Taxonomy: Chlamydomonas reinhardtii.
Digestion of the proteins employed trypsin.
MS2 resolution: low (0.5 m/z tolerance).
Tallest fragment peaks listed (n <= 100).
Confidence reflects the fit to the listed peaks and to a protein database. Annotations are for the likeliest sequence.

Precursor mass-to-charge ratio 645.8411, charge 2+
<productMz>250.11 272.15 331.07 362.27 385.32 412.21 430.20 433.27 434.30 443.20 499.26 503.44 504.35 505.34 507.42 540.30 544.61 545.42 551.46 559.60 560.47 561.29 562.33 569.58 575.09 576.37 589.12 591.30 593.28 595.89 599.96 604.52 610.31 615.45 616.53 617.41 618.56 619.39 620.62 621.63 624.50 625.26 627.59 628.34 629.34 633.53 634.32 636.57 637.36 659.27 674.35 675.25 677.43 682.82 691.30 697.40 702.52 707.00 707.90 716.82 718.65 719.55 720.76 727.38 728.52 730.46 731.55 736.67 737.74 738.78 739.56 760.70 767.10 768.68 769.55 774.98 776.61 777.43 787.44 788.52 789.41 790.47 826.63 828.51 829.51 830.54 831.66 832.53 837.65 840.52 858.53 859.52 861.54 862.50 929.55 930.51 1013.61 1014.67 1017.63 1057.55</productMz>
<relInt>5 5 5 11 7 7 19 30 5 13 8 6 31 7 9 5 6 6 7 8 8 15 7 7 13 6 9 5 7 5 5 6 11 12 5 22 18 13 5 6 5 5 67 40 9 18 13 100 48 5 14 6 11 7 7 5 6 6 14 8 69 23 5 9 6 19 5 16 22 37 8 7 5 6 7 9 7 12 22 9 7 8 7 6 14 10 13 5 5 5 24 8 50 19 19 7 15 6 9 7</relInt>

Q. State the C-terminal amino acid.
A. Lysine (K)

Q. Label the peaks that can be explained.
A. y3 +QSK (362.27), y4 +A (433.27), y5 +A (504.35), y6 +L (617.41), y7 +I (730.46), y8 +M (861.54), y10 +GV (1017.63), b4 (331.07), b5 +V (430.20), b6 +M (561.29), b7 +I (674.35), b8 +L (787.44), b9 +A (858.53), b10 +A (929.55), b11 +Q (1057.55), b5-18 (412.21), b9-18 (840.52), prec-18^2 (636.57), y4 iso1 (434.30), y5 iso1 (505.34), b7 iso1 (675.25), y7 iso1 (731.55), b8 iso1 (788.52), b9 iso1 (859.52), y8 iso1 (862.50), b10 iso1 (930.51)

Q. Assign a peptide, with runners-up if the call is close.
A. DSAGVMILAAQSK
Est. probability: 0.99

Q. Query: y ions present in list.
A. y3, y4, y5, y6, y7, y8 and y10.